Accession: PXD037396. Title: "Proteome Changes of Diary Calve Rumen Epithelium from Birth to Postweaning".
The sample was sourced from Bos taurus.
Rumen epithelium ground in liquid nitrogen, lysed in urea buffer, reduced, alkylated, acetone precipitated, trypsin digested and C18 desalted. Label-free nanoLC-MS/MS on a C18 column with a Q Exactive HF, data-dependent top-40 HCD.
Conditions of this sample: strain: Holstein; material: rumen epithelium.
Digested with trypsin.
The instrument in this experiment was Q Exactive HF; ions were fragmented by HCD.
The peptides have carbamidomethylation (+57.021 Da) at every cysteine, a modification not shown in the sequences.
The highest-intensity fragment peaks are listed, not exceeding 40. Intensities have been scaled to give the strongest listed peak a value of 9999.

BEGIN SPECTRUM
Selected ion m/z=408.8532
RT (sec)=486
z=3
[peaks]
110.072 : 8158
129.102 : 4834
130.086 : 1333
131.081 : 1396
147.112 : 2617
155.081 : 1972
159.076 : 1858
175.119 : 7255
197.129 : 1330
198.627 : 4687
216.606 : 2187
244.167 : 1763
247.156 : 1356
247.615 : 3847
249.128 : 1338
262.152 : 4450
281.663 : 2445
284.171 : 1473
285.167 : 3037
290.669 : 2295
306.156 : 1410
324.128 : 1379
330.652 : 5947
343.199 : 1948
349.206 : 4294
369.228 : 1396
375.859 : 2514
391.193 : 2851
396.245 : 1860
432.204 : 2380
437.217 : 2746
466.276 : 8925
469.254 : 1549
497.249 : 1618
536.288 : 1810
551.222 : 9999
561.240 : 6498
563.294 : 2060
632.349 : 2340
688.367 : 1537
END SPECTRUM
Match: RQM(+15.99)ELCESR
Est. probability: 0.99
Elemental formula: C46H81N17O18S2; Precursor mass error: -0.8 ppm; Matched intensity: 32%; Bond coverage: 7 of 8; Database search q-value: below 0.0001; Source protein: Desmoplakin (DSP, E1BKT9); Position in protein: 687-695; Species: Bos taurus
Identified fragments: 175.119 y1+ +R, 262.152 y2+ +S, 391.193 y3+ +E, 551.222 y4+ +C, 285.167 b2+ +RQ, 432.204 b3+ +M(+15.99), 216.606 b3++, 561.240 b4+ +E, 497.249 b4-CH4SO+